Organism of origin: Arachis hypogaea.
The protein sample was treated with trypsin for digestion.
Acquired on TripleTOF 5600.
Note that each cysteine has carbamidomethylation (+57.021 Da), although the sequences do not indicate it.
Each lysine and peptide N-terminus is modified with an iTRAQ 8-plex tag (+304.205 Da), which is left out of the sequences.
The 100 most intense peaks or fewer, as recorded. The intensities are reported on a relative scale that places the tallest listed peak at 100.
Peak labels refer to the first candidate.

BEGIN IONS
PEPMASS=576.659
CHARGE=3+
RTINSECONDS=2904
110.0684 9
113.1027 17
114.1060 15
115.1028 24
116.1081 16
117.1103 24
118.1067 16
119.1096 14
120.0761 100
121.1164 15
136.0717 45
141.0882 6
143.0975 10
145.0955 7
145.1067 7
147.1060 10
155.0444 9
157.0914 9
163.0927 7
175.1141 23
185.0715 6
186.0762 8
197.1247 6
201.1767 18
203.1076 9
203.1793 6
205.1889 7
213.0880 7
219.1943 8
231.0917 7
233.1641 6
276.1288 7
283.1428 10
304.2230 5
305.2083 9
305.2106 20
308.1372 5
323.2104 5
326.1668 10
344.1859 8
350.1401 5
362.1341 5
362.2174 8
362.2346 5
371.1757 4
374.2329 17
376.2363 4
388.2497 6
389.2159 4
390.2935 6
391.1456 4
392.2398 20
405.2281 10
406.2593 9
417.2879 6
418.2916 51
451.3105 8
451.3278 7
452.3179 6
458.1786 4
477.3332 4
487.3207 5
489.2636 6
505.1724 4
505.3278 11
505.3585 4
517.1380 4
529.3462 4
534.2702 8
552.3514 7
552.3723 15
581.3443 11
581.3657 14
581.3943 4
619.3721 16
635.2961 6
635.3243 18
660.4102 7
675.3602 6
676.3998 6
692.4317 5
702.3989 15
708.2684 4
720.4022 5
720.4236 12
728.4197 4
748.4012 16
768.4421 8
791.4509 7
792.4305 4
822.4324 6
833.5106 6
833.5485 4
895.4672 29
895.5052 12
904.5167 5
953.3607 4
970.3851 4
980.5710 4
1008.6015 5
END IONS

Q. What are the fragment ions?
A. 405.2281 (y3 +MVR); 534.2702 (y4 +E); 635.3243 (y5 +T); 748.4012 (y6 +L); 895.4672 (y7 +F); 392.2398 (b1 +S); 505.3278 (b2 +I); 619.3721 (b3 +N); 720.4236 (b4 +T); 833.5106 (b5 +L); 980.5710 (b6 +F); 487.3207 (b2-H2O); 477.3332 (a2); 305.2106 (intact tag); 113.1027 (reporter); 114.1060 (reporter); 115.1028 (reporter); 116.1081 (reporter); 117.1103 (reporter); 118.1067 (reporter); 119.1096 (reporter); 121.1164 (reporter)

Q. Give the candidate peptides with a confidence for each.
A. SINTLFLTEMVR
Estimated probability: 99%